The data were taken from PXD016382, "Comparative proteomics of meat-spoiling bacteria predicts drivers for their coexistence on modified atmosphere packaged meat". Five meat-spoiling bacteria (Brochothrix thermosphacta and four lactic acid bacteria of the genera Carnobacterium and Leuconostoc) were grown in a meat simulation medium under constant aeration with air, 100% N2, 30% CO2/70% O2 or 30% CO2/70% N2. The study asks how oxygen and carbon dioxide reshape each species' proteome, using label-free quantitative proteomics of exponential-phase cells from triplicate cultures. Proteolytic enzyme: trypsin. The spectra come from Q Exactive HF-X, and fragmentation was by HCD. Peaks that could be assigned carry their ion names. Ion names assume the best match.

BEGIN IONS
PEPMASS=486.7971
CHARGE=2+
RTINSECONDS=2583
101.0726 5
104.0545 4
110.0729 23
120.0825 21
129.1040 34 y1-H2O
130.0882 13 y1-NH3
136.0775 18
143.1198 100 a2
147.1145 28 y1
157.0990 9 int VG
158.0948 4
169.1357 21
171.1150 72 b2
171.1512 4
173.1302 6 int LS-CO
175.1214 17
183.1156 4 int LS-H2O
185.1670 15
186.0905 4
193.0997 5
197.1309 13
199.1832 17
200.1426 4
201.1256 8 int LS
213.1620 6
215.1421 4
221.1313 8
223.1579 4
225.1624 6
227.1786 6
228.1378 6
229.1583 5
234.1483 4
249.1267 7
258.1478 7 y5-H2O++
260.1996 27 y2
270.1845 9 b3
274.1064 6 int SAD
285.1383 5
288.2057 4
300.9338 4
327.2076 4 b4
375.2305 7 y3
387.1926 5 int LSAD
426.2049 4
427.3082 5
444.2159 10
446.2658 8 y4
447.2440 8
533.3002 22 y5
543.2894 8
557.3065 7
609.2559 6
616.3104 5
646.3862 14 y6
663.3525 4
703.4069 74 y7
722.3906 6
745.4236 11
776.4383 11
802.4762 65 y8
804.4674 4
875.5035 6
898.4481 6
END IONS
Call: AVVGLSADIK - high
PTMs: none | Molecular formula: C43H77N11O14 | Monoisotopic mass: 971.5651 Da | Bond coverage: 8 of 9 | Observed mass: 971.580 Da | Order not shown by the fragments: A1-V2